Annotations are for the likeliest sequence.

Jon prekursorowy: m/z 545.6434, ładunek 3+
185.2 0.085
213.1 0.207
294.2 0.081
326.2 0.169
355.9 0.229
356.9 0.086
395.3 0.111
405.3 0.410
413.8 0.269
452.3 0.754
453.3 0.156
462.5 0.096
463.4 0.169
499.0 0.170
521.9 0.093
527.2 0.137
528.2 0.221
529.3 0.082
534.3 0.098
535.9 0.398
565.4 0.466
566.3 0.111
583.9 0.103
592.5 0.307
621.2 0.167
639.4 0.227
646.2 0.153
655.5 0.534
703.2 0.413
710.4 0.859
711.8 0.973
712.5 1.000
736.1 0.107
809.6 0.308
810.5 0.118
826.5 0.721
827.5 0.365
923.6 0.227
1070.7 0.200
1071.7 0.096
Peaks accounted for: y2 = 294.2 | y3 = 395.3 | y4 = 452.3 | y5 = 565.4 | y6 = 712.5 | y7 = 826.5 | y7^2+ = 413.8 | y8^2+ = 463.4 | y9^2+ = 499.0 | y12^2+ = 655.5 | y13^2+ = 711.8 | b2 = 213.1 | b3 = 326.2 | b6 = 639.4 | b7 = 710.4 | b7^2+ = 355.9 | b8 = 809.6 | b9 = 923.6 | b9^2+ = 462.5 | b10 = 1070.7 | b10^2+ = 535.9 | b11^2+ = 592.5 | b14-18^2+ = 736.1 | a2 = 185.2 | b8^2+ or b4-18 = 405.3 | y4 iso1 = 453.3 | y5 iso1 = 566.3 | b8 iso1 = 810.5 | y7 iso1 = 827.5 | b10 iso1 = 1071.7
Peptide call: LVLPSEAVNFLGTFK
Conf.: 0.99
Calculated mass: 1633.9079 Da
Error: +0.3 ppm
Intensity explained: 86%
Cleavages seen: 10 of 14
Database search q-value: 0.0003
Observed mass: 1633.908 Da
Stretches of unproven order: L1-V2, P4-E6, F14-K15

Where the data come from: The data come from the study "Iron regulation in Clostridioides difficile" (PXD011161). Material from Clostridioides difficile 050-P50-2011 was analysed. Conditions of this sample: material: cells (cytoplasmic proteome); genotype: wild type; treatment: low iron; dose: 0.2 µM iron; time: exponential growth phase; medium: Clostridium difficile minimal medium (CDMM). Digestion was done with trypsin. Instrument: LTQ Orbitrap Elite; fragmentation: CID. Fragments were measured at unit resolution, so match them within 0.5 m/z.